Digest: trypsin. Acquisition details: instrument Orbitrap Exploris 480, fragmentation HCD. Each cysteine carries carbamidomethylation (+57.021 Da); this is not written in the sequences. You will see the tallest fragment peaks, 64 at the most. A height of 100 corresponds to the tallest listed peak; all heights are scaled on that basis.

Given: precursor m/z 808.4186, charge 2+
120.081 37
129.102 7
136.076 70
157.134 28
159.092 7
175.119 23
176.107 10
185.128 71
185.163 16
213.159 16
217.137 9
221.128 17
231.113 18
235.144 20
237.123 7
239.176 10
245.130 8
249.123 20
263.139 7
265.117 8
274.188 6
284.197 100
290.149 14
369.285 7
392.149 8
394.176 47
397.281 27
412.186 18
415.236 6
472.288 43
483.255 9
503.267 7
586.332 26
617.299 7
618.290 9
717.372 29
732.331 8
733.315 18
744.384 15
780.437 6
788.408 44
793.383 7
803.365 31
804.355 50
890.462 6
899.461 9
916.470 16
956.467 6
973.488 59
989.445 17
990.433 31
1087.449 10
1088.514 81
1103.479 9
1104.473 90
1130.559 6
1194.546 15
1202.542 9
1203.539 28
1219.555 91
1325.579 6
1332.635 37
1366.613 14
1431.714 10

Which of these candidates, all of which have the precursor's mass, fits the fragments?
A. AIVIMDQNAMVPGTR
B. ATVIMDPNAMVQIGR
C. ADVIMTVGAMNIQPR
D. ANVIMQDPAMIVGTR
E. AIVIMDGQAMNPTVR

Option E: AIVIMDGQAMNPTVR. b and y ions matched: 9 for A, 1 for B, 1 for C, 1 for D and 16 for E.

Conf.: 0.99
Interpreted peaks: 284.197 is b3, 1219.555 is y11, 1088.514 is y10, 185.128 is b2, 973.488 is y9, 788.408 is y7, 472.288 is y4, 1332.635 is y12, 717.372 is y6, 157.134 is a2, 397.281 is b4, 586.332 is y5, 175.119 is y1, 213.159 is IV internal, 916.470 is y8, 185.163 is IV-CO internal, 1431.714 is y13, 899.461 is b9, 217.137 is IM-CO internal, 245.130 is IM internal, 369.285 is a4, 274.188 is y2, 956.467 is y9-NH3
Probably mixed in: FTYVNWADDNNVR/2 at m/z 807.37, with 249.123 is b2, 412.186 is b3, 617.299 is y5, 732.331 is y6, 803.365 is y7, 989.445 is y8, 1103.479 is y9